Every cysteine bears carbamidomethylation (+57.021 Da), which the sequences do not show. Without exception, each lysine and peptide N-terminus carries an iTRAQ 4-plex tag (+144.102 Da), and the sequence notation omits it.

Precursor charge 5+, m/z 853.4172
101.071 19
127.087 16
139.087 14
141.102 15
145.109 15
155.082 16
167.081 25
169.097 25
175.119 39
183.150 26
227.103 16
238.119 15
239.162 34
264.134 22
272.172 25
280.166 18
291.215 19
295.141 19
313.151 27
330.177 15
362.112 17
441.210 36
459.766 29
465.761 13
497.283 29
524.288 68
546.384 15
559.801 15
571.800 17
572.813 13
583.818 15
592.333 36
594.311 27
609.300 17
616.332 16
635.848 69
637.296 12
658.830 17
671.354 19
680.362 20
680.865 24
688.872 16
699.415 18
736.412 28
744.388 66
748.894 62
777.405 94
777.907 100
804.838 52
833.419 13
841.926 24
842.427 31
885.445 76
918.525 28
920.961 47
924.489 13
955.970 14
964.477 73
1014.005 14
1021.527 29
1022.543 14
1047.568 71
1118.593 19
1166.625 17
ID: KANSTQEPSQQPASSGAS[+79.9663]PLSASEGPESPGSSRPSVAGLR at M+1 - 55% or KANSTQEPSQQPAS[+79.9663]SGASPLSASEGPESPGSSRPSVAGLR at M+1 - 15% or KANSTQEPSQQPASS[+79.9663]GASPLSASEGPESPGSSRPSVAGLR at M+1 - 15%
Protein's organism: Mus musculus
Labelled peaks (first sequence):
101.071: imm. Q
127.087: internal GP-28
141.102: internal PA-28
145.109: whole tag
155.082: internal GP
169.097: internal PA
175.119: y1
227.103: internal EP
295.141: internal PSQ-18
313.151: internal PSQ
441.210: internal PSQQ
459.766: b6^2+
524.288: b7^2+
572.813: b8^2+
583.818: y12-17^2+
592.333: y12^2+
609.300: internal PSQQPA
616.332: b9^2+
635.848: y13^2+
671.354: b10-18^2+
680.362: b10^2+
680.865: b10^2+ M+1
699.415: y7
744.388: b11^2+
748.894: y15^2+
777.405: y16^2+
777.907: y16^2+ M+1
833.419: y17-17^2+
841.926: y17^2+
842.427: y17^2+ M+1
885.445: y18^2+
918.525: b6
920.961: y19^2+
955.970: y20-17^2+
964.477: y20^2+
1014.005: b18-98^2+
1047.568: b7
1166.625: y12-17

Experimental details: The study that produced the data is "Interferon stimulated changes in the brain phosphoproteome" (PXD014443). This sample is of Mus musculus origin. Cleaved with trypsin. For these measurements the instrument was Q Exactive.